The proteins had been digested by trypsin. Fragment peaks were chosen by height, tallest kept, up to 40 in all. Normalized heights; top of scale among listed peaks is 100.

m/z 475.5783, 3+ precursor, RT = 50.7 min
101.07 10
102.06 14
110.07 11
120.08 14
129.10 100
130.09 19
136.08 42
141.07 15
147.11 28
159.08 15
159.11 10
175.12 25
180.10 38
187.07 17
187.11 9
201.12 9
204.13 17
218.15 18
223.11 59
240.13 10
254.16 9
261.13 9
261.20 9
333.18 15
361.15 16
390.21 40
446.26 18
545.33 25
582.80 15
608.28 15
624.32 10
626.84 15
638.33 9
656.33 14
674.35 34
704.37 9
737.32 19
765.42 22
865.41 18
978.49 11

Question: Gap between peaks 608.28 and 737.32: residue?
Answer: The separation is 129.04, consistent with glutamate (E) at residue mass 129.04.

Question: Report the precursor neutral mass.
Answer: 1423.713 Da; that is (m/z − 1.00728) times 3.

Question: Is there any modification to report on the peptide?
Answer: Yes. Modification(s): oxidation on M2 and dioxidation on W8.

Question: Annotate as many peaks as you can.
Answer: 175.12 [y1 +R]; 390.21 [y4 +GTG]; 608.28 [y5 +W(diox)]; 737.32 [y6 +E]; 865.41 [y7 +K]; 978.49 [y8 +I]; 582.80 [y10++ +SV]; 656.33 [y11++ +M(ox)]; 261.13 [b2 +IM(ox)]; 102.06 [immonium E]

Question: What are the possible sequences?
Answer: IM(ox)SVIKEW(diox)GTGR, 90%